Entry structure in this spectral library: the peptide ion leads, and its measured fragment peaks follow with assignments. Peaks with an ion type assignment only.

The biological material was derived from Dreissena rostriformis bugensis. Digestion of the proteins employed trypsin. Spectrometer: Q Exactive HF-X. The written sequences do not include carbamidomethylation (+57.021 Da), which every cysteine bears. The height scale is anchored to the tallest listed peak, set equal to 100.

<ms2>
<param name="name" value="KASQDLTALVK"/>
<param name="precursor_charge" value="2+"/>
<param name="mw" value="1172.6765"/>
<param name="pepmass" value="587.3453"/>
<peak_mz>101.0712 101.1074 129.1023 130.0863 147.1128 182.1291 183.1131 200.1395 228.1712 246.1816 331.1244 359.2671 363.6927 430.3025 487.7725 514.2854 530.2568 531.3491 578.8273 643.3370 644.4327 726.3810 727.3653 744.3921 759.4631 797.4103 798.3997 815.4266 870.4866 887.5104 928.5120 974.5540 1027.5751 1045.5984</peak_mz>
<abundance>9 4 100 27 48 10 10 17 4 20 5 9 4 5 4 4 6 4 6 4 6 7 3 7 9 6 5 29 3 4 19 19 6 18</abundance>
<ann>"Imm-Q" "a1" "y1-H2O" "y1-NH3" "y1" "b2-H2O" "b2-NH3" "b2" "y2-H2O" "y2" "int SQD" "y3" "b7-H2O^2" "y4" "y9^2" "b10^2" "b5" "y5" "p-NH3^2" "b6" "y6" "b7-H2O" "b7-NH3" "b7" "y7" "b8-H2O" "b8-NH3" "b8" "y8-NH3" "y8" "b9" "y9" "b10" "y10"</ann>
</ms2>
Assignment confidence: 0.99